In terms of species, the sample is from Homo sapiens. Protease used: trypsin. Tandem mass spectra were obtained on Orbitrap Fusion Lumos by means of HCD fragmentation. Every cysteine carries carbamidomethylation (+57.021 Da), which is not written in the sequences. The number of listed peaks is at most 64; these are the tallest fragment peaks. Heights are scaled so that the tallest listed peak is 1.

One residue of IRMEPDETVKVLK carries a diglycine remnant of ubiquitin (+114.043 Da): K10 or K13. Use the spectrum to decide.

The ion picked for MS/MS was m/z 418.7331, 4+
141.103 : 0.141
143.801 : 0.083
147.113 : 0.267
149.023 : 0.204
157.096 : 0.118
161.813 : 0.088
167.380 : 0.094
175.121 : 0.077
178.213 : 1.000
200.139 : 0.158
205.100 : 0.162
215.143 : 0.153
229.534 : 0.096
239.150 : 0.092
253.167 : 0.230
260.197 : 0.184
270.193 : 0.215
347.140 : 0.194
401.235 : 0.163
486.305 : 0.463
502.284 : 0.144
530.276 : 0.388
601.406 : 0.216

The modification is on K10: IRMEPDETVK[GG]VLK. y1 at 147.113 and y2 at 260.197 will fit K10 but will not fit K13.

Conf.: secure, 99%
Peaks accounted for: y1 = 147.113; b2-NH3 = 253.167; y2 = 260.197; b2 = 270.193; b3 = 401.235; a4 = 502.284; b4 = 530.276; y4 = 601.406